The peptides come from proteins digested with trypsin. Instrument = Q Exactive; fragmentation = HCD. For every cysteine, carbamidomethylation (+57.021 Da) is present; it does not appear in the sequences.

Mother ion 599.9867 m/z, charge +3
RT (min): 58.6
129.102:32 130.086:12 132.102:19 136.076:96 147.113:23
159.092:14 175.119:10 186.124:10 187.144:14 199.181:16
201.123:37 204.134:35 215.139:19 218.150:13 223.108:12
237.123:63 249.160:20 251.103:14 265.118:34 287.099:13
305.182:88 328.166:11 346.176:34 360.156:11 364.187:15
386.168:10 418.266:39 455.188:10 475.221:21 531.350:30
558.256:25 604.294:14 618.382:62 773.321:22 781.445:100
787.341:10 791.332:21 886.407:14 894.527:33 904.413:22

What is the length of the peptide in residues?
19 residues in total.

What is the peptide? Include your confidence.
#1 VGGGDSFGGGLIYSLLTGK | 0.99

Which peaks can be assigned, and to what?
a2 at 129.102 | y1-17 at 130.086 | imm Y at 136.076 | y1 at 147.113 | a3 at 186.124 | int LT-28 at 187.144 | y4-17^2+ at 201.123 | y2 at 204.134 | int LT at 215.139 | int YS-28 at 223.108 | int YS at 251.103 | int GGGD at 287.099 | y3 at 305.182 | int IYS-18 at 346.176 | int IYS at 364.187 | b5 at 386.168 | y4 at 418.266 | b6-18 at 455.188 | y5 at 531.350 | y6 at 618.382 | b10-18 at 773.321 | y7 at 781.445 | b10 at 791.332 | b11-18 at 886.407 | y8 at 894.527 | b11 at 904.413

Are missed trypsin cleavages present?
Missed cleavages: none.

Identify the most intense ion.
The ion y7 gives the peak at m/z 781.445; it corresponds to the last 7 residues (YSLLTGK), charge 1+.

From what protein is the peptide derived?
Sugar kinase (DWZ89_03055, A0A3E2TCA1, Faecalibacterium prausnitzii), residues 278 to 296 (not unique: other genes encoding it, 4).